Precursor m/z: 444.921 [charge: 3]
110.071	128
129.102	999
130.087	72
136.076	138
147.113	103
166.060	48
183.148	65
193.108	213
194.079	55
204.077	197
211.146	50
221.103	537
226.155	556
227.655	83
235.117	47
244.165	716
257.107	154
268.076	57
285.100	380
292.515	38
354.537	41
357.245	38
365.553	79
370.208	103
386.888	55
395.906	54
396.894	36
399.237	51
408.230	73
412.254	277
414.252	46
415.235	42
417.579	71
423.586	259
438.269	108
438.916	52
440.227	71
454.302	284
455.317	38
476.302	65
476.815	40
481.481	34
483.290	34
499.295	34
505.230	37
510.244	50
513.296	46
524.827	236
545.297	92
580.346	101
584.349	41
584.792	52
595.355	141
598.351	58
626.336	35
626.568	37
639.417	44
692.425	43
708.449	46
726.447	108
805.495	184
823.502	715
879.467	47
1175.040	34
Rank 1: M(+15.99)HPKPSGKPLPK (secure, 99%)
PTMs: oxidation on M1
Formula: C60H101N17O15S
Calculated mass: 1331.7384 Da
Intensity explained: 76%
Taxon: Homo sapiens
Measured neutral mass: 1331.741 Da
Order taken from the database: G7-K8
Fragment matches:
110.071 immonium H
129.102 y1-H2O
130.087 y1-NH3
147.113 y1
221.103 b2-CH4SO
226.155 y2-H2O
227.655 y4^2+
235.117 int HP
244.165 y2
257.107 a2
285.100 b2
357.245 y3
370.208 int KPSG
395.906 y11^3+
412.254 y8^2+
423.586 parent-CH4SO^3+
438.916 parent-H2O^3+
440.227 b8^2+
454.302 y4
476.302 y9^2+
510.244 b4
524.827 y10^2+
545.297 b10^2+
580.346 int PSGKPL
584.349 y11-H2O^2+
595.355 int PKPSGK
639.417 y6
726.447 y7
805.495 y8-H2O
823.502 y8

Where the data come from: The biological source of the sample is Homo sapiens. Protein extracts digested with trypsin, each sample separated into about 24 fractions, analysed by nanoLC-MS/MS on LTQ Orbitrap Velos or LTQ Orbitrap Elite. These are HCD spectra.